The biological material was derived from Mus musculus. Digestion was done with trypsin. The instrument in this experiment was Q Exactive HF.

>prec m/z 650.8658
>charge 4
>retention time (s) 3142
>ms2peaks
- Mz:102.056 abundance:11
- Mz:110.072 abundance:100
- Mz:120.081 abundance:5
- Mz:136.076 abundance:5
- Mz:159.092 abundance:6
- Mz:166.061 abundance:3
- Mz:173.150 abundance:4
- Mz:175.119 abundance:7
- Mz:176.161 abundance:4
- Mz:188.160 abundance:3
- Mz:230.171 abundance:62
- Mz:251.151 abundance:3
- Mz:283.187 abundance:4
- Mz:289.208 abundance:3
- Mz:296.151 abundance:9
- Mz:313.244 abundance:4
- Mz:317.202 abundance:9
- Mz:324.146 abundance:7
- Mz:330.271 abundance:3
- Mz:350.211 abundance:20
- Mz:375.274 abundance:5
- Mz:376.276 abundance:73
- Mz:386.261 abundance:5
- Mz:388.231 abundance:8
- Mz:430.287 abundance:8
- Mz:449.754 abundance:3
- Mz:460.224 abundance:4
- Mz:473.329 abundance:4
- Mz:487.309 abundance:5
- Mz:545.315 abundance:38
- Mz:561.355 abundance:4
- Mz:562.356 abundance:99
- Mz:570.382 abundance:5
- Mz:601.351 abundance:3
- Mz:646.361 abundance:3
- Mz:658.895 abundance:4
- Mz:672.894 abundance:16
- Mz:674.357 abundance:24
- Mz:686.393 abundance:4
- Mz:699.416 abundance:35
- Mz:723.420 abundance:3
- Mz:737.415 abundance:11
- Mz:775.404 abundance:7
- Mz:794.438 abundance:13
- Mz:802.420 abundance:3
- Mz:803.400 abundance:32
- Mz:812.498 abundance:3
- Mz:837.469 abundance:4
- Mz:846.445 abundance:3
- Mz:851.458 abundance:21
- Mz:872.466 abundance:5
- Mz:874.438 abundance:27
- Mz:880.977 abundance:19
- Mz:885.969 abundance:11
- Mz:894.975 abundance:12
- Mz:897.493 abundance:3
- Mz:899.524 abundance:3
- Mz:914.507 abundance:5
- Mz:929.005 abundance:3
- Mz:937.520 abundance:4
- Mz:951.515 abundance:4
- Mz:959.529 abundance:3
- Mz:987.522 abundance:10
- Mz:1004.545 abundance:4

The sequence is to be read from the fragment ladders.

Neutral precursor mass: 2599.434 Da, from m/z 650.8658 at charge 4+.

y series, C-terminal end first, starting from the mass of water plus a proton (19.018):
y1 376.276: +357.258 = K(+229.16)
y2 562.356: +186.080 = W
y3 699.416: +137.060 = H
y4 812.498: +113.082 = L/I
y5 899.524: +87.026 = S
Beyond the last y ion, up to the whole peptide (MH+): 1700.92 = residues left unassigned

Start at 1.007 (a proton) and follow the b series from the N-terminus:
b1 317.202: +316.195 = S with the terminal +229.16
b2 430.287: +113.085 = L/I
b3 545.315: +115.028 = D
b4 674.357: +129.042 = E
b5 803.400: +129.043 = E
b6 874.438: +71.038 = A
b7 987.522: +113.084 = L/I

Given the precursor mass, the b ion at 987.522 and the y ion at 899.524 break bonds that are 714.40 apart: residues left unassigned

From these steps alone: [+229.1629]-SLDEEAL[714.40 Da]SLHWK[+229.1629]. L stands for leucine or isoleucine, which have the same mass.

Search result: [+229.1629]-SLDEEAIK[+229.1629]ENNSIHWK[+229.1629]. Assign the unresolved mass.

The gap of 714.40 is K[+229.1629]ENN, calculated 714.386.
Peptide mass: 2599.421 Da (calculated).

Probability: 99%
Fragment annotation: E immonium 102.056, H immonium 110.072, W immonium 159.092, intact tag 230.171, internal-IH 251.151, a1 289.208, internal-HW-CO 296.151, b1 317.202, internal-HW 324.146, y3^2+ 350.211, y1 376.276, b2 430.287, internal-K[+229.1629]E 487.309, b3 545.315, y2 562.356, internal-K[+229.1629]EN 601.351, precursor-H2O^4+ 646.361, b8^2+ 672.894, b4 674.357, y3 699.416, b9^2+ 737.415, a5 775.404, b10^2+ 794.438, b5 803.400, y4 812.498, a6 846.445, b11^2+ 851.458, b6 874.438, b12-H2O^2+ 885.969, b12^2+ 894.975, y5 899.524, b13^2+ 951.515, a7 959.529, b7 987.522